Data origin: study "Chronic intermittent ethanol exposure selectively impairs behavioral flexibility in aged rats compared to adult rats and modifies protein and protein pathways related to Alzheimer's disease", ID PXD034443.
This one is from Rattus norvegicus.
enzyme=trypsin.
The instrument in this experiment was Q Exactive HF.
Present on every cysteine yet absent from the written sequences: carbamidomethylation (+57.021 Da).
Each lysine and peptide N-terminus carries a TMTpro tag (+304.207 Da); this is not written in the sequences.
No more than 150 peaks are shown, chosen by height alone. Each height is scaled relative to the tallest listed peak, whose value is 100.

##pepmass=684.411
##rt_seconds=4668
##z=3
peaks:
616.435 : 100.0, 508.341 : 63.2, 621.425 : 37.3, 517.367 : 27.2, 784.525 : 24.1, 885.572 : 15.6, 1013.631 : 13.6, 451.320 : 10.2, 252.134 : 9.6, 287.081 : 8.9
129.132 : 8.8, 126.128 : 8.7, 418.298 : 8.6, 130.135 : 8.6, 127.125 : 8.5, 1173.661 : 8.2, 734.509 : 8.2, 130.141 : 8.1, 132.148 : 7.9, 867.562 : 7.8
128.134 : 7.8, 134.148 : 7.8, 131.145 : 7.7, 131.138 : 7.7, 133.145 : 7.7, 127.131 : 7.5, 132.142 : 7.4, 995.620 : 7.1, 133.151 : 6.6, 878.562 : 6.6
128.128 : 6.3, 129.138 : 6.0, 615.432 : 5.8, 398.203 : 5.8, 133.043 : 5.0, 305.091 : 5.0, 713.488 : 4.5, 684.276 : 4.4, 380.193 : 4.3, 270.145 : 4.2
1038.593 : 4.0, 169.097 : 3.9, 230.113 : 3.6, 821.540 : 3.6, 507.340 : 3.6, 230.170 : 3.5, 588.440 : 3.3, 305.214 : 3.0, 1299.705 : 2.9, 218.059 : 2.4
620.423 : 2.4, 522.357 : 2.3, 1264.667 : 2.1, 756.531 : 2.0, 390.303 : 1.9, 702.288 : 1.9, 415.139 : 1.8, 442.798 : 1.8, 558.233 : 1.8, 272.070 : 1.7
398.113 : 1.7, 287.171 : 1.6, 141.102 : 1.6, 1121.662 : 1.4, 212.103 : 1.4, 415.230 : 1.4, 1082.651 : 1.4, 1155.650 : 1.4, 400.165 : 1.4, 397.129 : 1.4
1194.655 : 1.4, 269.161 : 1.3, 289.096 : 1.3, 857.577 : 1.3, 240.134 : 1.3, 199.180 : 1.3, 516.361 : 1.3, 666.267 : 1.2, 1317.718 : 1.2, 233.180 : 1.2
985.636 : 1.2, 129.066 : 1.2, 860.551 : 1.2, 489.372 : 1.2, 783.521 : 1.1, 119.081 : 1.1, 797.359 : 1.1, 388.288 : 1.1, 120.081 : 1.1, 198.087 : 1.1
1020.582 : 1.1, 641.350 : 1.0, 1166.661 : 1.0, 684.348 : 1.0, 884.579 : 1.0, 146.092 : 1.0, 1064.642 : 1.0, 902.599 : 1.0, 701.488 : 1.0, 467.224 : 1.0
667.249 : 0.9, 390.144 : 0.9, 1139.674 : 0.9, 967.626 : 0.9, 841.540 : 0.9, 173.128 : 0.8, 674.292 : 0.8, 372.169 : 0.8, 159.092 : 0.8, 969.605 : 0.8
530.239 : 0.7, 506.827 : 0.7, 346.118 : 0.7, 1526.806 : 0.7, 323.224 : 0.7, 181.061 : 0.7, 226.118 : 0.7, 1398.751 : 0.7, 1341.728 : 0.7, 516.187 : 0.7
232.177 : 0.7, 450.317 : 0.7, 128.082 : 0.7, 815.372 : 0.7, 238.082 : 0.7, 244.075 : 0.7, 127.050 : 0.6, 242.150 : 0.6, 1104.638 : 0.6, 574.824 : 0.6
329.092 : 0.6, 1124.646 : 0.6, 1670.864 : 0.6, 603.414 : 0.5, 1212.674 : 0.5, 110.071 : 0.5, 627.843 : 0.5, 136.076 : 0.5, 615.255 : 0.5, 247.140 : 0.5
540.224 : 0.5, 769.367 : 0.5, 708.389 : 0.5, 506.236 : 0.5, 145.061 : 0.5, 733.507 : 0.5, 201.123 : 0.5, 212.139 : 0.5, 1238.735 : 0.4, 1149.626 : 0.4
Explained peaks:
451.32: y1+ +K
508.34: y2+ +G
621.43: y3+ +I
734.51: y4+ +L
821.54: y5+ +S
878.56: y6+ +G
1038.59: y7+ +C
1166.66: y8+ +Q
418.30: b1+ +L
517.37: b2+ +V
616.44: b3+ +V
713.49: b4+ +P
784.53: b5+ +A
885.57: b6+ +T
1013.63: b7+ +Q
1173.66: b8+ +C
1317.72: b10+ +GS
603.41: y3-H2O+
860.55: y6-H2O+
1020.58: y7-H2O+
1149.63: y8-NH3+
574.82: y8-H2O++
867.56: b6-H2O+
995.62: b7-H2O+
1155.65: b8-H2O+
1212.67: b9-H2O+
1299.71: b10-H2O+
390.30: a1+
489.37: a2+
588.44: a3+
756.53: a5+
857.58: a6+
985.64: a7+
127.05: internal GS-H2O
141.10: internal PA-CO
145.06: internal GS
169.10: internal PA
173.13: internal SL-CO
201.12: internal SL
212.10: internal TQ-H2O
218.06: internal CG
230.11: internal TQ
252.13: internal PAT-H2O
270.15: internal PAT
287.08: internal CGS-H2O
289.10: internal QC
305.09: internal CGS
346.12: internal QCG
390.14: internal TQC
398.20: internal PATQ
558.23: internal PATQC
615.26: internal PATQCG
133.04: imm. C(cam)
305.21: cleaved tag
126.13: reporter ion
127.13: reporter ion
127.13: reporter ion
128.13: reporter ion
128.13: reporter ion
129.13: reporter ion
129.14: reporter ion
130.14: reporter ion
130.14: reporter ion
131.14: reporter ion
131.15: reporter ion
132.14: reporter ion
132.15: reporter ion
133.15: reporter ion
133.15: reporter ion
134.15: reporter ion
Assignment: LVVPATQCGSLIGK [almost certain]
Mods: only the fixed ones
Calculated monoisotopic mass: 2050.2106 Da
Cleavages seen: 13 of 13
Species: Rattus norvegicus
Neutral mass: 2050.211 Da